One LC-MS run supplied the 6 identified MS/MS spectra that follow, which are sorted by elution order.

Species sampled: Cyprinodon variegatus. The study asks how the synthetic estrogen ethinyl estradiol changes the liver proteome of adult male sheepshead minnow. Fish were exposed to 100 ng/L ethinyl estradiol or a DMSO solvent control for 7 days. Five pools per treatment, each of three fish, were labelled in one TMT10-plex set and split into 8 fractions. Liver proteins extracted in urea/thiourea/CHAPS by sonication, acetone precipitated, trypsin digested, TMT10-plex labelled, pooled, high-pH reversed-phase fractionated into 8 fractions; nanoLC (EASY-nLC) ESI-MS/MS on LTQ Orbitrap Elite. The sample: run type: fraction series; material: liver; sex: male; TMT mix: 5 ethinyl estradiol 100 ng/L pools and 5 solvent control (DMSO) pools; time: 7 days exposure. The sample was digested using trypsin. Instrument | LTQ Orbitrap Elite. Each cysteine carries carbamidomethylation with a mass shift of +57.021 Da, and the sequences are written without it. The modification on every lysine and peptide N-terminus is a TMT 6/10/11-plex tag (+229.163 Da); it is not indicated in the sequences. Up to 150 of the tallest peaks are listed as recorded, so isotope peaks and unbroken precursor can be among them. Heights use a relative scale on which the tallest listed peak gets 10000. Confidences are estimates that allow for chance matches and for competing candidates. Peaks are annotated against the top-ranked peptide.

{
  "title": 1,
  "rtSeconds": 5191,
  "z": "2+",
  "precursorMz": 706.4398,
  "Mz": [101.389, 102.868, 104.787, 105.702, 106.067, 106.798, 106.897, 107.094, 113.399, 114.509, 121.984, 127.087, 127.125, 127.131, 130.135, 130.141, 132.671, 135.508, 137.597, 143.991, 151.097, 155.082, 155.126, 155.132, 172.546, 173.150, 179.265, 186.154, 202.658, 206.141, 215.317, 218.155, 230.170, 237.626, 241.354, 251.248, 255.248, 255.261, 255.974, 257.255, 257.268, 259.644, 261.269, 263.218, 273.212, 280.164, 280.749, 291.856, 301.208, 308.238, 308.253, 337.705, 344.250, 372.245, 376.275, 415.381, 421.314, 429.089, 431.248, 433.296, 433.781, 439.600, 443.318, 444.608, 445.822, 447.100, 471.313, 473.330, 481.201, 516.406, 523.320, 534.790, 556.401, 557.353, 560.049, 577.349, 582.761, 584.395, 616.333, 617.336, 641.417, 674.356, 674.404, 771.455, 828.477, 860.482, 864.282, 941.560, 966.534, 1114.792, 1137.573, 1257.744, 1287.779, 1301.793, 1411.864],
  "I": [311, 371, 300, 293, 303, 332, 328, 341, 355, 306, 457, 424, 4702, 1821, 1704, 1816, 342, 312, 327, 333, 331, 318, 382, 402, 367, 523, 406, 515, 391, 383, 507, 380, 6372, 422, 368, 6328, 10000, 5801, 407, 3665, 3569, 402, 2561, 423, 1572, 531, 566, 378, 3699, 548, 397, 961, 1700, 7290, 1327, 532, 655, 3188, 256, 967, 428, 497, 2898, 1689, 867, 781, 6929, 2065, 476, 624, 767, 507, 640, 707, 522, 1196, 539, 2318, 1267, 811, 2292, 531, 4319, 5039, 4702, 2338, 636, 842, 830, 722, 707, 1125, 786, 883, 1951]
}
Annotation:
376.275: y1
433.296: y2
577.349: y4
674.404: y5
337.705: y5^2
771.455: y6
828.477: y7
941.560: y8
301.208: b1
372.245: b2
471.313: b3
584.395: b4
641.417: b5
273.212: a1
344.250: a2
443.318: a3
556.401: a4
1411.864: p
230.170: intact tag
127.125: tag reporter
127.131: tag reporter
130.135: tag reporter
130.141: tag reporter
Peptide call: AAVLGPPGSGK
Confidence in the match: 99%
Elemental formula: C58[13C]8H112N14[15N]2O17; Theoretical neutral mass: 1410.8600 Da

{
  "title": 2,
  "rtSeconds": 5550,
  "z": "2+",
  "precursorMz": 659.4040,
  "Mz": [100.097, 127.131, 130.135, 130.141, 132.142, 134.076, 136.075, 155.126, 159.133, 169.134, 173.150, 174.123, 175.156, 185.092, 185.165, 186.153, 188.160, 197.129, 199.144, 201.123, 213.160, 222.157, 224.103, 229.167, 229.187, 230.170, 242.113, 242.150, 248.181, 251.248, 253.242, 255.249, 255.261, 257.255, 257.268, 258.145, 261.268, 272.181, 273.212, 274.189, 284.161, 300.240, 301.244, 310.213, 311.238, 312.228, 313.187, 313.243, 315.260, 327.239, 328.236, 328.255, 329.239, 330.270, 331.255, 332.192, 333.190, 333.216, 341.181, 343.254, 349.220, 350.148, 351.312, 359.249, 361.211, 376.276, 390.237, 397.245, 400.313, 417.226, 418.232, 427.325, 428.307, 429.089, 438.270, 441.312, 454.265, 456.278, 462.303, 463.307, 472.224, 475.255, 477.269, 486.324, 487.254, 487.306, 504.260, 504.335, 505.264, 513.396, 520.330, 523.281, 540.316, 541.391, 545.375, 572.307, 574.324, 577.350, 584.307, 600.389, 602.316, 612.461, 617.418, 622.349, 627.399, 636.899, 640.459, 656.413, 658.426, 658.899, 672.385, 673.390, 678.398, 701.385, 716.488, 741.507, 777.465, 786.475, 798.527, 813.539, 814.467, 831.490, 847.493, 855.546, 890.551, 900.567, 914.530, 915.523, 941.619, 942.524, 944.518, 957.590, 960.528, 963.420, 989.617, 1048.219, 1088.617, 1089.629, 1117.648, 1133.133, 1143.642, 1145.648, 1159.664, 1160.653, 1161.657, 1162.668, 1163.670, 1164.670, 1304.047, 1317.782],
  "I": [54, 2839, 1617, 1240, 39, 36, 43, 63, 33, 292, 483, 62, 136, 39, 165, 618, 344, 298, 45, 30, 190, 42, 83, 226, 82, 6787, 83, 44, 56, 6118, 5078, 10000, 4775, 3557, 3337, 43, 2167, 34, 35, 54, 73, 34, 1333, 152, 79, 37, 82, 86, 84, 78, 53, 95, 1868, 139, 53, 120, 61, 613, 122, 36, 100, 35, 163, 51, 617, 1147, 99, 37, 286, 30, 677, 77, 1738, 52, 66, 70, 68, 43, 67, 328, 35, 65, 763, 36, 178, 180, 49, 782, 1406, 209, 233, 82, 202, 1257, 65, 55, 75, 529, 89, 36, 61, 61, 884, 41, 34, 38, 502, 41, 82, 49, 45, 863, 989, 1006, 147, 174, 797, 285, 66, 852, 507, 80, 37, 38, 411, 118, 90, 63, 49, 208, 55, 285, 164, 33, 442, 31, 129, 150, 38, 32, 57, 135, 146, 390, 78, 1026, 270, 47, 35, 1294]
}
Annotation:
376.276: y1
504.335: y2
617.418: y3
716.488: y4
813.539: y5
900.567: y6
957.590: y7
361.211: b1
418.232: b2
505.264: b3
602.316: b4
701.385: b5
814.467: b6
942.524: b7
359.249: y1-NH3
486.324: y2-H2O
487.306: y2-NH3
600.389: y3-NH3
487.254: b3-H2O
584.307: b4-H2O
333.216: a1
390.237: a2
477.269: a3
574.324: a4
673.390: a5
786.475: a6
914.530: a7
230.170: intact tag
127.131: tag reporter
130.135: tag reporter
130.141: tag reporter
Peptide call: MGSPVLQK
Confidence in the match: 90%
Elemental formula: C53[13C]8H106N12[15N]2O15S; Theoretical neutral mass: 1316.7892 Da

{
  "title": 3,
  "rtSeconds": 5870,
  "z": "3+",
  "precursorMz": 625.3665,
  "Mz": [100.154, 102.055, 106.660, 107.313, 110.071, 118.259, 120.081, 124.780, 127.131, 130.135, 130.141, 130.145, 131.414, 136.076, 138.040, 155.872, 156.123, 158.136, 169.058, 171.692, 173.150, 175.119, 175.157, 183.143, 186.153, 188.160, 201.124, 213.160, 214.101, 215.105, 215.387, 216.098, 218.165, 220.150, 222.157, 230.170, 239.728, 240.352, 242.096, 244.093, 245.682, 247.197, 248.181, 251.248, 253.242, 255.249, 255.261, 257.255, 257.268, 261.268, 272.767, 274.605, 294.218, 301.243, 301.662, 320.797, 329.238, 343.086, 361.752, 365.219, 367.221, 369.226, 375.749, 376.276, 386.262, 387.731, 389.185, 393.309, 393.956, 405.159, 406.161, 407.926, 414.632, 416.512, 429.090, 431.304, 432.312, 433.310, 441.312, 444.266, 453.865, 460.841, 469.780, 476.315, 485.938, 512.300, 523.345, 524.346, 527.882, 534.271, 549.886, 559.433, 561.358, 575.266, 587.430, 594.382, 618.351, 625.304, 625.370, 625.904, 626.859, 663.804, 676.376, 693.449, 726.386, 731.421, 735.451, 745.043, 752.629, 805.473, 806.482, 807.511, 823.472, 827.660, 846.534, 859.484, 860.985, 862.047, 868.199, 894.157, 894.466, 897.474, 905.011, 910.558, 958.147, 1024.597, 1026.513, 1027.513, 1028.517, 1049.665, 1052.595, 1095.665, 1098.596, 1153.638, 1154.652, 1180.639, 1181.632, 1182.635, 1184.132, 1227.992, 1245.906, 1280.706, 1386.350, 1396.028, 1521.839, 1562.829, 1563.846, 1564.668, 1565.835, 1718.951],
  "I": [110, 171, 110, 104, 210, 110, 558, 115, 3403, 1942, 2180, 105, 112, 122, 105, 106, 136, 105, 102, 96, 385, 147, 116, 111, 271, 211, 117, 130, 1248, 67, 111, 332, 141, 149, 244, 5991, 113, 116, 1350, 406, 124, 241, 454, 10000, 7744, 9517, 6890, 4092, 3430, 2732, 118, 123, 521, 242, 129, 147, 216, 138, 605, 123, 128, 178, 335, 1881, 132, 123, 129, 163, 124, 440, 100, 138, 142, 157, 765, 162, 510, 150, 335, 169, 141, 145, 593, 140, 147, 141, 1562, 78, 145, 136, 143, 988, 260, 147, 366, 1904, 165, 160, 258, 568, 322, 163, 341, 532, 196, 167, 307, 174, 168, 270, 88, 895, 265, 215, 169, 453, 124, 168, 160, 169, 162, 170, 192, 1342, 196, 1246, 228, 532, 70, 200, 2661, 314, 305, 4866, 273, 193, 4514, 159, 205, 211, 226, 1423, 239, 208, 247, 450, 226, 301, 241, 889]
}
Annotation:
376.276: y1
523.345: y2
594.382: y3
693.449: y4
587.430: b1
294.218: b1^2
375.749: b2^2
807.511: b3
469.780: b4^2
1052.595: b5
1181.632: b6
1280.706: b7
676.376: b8^2
805.473: y5-NH3
559.433: a1
1024.597: a5
1153.638: a6
102.055: imm(E)
120.081: imm(F)
136.076: imm(Y)
230.170: intact tag
127.131: tag reporter
130.135: tag reporter
130.141: tag reporter
130.145: tag reporter
524.346: y2 13C
806.482: y5-NH3 13C
1182.635: b6 13C
Peptide call: KYGMNEVAFK
Confidence in the match: 99%
Elemental formula: C78[13C]12H143N16[15N]3O21S; Theoretical neutral mass: 1873.0740 Da

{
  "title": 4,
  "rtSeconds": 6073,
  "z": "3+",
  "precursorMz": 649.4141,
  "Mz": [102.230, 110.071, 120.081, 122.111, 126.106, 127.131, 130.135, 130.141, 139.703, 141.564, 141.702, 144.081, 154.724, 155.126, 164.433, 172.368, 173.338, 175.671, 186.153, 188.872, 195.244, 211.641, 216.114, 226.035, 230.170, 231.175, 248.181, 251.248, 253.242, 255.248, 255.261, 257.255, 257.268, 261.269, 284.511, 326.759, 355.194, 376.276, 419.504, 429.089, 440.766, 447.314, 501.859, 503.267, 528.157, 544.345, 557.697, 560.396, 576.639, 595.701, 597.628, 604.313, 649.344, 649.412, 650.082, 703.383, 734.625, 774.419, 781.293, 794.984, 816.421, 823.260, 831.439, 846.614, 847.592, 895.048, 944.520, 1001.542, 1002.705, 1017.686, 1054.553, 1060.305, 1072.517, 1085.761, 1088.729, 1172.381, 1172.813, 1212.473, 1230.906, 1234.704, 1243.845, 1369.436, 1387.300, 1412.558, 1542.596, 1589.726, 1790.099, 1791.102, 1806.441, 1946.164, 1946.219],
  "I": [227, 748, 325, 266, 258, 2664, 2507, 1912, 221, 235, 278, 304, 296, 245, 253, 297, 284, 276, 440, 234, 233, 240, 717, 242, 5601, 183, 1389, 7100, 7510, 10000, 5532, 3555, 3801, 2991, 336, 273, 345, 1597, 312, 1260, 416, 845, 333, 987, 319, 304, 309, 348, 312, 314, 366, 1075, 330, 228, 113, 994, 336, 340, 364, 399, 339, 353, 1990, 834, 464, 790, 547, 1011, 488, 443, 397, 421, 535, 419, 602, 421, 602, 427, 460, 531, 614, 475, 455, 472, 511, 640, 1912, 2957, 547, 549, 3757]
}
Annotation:
376.276: y1
846.614: y3
1002.705: y5
501.859: y5^2
1172.813: y7
1243.845: y8
503.267: b3
604.313: b4
703.383: b5
774.419: b6
831.439: b7
944.520: b8
1001.542: b9
649.412: p^3
1946.219: p
230.170: intact tag
127.131: tag reporter
130.135: tag reporter
130.141: tag reporter
231.175: intact tag 13C
Peptide call: GTDTVAGIGVIKK
Confidence in the match: 90%
Elemental formula: C79[13C]12H159N18[15N]3O24; Theoretical neutral mass: 1945.2180 Da

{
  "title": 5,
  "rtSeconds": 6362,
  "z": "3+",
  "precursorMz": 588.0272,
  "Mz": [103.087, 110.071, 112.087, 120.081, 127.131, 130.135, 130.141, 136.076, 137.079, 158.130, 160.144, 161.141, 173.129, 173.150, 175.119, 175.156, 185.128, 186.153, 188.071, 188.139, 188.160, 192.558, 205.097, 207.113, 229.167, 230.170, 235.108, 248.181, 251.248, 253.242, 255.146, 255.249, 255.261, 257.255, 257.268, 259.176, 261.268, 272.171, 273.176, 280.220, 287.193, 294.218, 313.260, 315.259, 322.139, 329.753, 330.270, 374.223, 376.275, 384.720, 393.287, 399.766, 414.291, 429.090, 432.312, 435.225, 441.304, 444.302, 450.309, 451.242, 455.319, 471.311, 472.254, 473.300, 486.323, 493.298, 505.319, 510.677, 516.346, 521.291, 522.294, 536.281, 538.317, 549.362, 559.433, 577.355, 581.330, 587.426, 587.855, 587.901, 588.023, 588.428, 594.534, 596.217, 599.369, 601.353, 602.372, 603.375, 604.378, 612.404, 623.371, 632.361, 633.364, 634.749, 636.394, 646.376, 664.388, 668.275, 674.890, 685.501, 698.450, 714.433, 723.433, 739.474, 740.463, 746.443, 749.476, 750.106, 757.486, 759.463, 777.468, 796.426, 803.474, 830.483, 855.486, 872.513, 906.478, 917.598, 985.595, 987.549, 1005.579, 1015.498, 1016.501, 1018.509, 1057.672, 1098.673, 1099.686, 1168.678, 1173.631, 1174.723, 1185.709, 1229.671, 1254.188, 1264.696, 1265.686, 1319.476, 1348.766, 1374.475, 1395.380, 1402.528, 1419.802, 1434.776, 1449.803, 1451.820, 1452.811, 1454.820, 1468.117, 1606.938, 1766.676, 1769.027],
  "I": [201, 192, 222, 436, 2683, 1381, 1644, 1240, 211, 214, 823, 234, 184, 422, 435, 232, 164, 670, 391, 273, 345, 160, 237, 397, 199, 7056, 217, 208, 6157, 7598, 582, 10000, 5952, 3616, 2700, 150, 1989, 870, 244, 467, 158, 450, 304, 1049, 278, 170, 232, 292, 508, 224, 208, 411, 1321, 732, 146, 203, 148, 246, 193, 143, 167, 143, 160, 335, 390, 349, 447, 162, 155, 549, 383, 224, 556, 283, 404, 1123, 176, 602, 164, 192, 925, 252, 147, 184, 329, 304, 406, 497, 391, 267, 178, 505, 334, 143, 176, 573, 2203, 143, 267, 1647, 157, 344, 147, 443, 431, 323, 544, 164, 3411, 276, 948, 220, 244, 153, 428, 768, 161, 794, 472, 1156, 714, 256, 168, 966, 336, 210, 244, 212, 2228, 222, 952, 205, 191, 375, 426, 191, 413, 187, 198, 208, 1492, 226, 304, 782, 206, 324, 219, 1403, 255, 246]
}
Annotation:
175.119: y1
272.171: y2
757.486: y4
872.513: y5
985.595: y6
493.298: y6^2
1098.673: y7
1185.709: y8
1348.766: y9
674.890: y9^2
1419.802: y10
414.291: b2
577.355: b3
664.388: b4
777.468: b5
1005.579: b7
255.146: y2-NH3
612.404: y3-NH3
739.474: y4-H2O
740.463: y4-NH3
855.486: y5-NH3
1168.678: y8-NH3
646.376: b4-H2O
759.463: b5-H2O
315.259: a1
549.362: a3
636.394: a4
749.476: a5
588.023: p^3
322.139: int. AYS
435.225: int. AYSI
714.433: int. IDQK
112.087: imm(R-NH3)
136.076: imm(Y)
230.170: intact tag
127.131: tag reporter
130.135: tag reporter
130.141: tag reporter
137.079: imm(Y) 13C
273.176: y2 13C
1099.686: y7 13C
Peptide call: IAYSIIDQKPR
Confidence in the match: 99%
Elemental formula: C75[13C]8H138N18[15N]2O21; Theoretical neutral mass: 1761.0554 Da

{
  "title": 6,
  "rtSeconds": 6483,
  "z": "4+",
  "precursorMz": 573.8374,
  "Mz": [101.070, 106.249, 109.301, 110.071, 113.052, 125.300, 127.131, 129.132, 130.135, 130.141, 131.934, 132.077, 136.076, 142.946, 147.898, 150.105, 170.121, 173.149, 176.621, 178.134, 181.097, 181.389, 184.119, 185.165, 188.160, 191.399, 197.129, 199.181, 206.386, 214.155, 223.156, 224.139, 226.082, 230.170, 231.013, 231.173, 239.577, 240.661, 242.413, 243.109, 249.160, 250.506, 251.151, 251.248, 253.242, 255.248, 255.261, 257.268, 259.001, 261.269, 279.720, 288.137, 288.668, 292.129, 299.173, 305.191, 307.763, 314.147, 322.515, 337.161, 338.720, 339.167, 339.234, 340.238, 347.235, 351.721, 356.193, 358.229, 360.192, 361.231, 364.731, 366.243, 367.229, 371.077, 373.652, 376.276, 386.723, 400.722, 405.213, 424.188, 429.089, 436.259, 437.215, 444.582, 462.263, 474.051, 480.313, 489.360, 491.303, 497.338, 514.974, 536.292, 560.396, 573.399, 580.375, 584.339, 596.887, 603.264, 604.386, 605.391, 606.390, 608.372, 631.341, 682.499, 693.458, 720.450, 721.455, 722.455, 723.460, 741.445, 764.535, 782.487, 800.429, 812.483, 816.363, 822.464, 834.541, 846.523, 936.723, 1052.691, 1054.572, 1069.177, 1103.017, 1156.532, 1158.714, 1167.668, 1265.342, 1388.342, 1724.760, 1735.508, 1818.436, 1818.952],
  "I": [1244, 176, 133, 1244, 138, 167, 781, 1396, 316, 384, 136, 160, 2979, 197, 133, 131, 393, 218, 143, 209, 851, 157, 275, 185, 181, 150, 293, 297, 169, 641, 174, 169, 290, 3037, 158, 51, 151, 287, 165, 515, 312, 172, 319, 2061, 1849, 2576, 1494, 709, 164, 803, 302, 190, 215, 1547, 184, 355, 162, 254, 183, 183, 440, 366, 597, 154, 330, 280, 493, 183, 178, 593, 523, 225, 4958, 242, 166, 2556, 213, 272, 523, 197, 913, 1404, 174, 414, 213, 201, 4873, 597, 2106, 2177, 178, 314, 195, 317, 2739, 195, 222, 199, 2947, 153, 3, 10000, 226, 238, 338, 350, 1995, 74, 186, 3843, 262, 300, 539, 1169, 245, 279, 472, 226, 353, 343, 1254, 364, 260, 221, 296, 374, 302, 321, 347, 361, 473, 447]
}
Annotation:
376.276: y1
491.303: y2
604.386: y3
741.445: y4
812.483: y5
1167.668: y8
584.339: y8^2
367.229: b1
184.119: b1^2
480.313: b2
240.661: b2^2
608.372: b3
721.455: b4
361.231: b4^2
834.541: b5
462.263: y6-NH3^2
339.234: a1
580.375: a3
693.458: a4
223.156: int. HL-CO
243.109: int. NQ
251.151: int. HL
292.129: int. YQ
314.147: int. NQA
337.161: int. QAH
356.193: int. QIN
405.213: int. IYQ
437.215: int. AHLD
101.070: imm(Q)
110.071: imm(H)
136.076: imm(Y)
230.170: intact tag
127.131: tag reporter
129.132: tag reporter
130.135: tag reporter
130.141: tag reporter
231.173: intact tag 13C
340.238: a1 13C
605.391: y3 13C
606.390: y3 13C2
722.455: b4 13C
Peptide call: HLQIIYQINQAHLDK
Confidence in the match: 99%
Elemental formula: C99[13C]8H172N26[15N]2O27; Theoretical neutral mass: 2291.3156 Da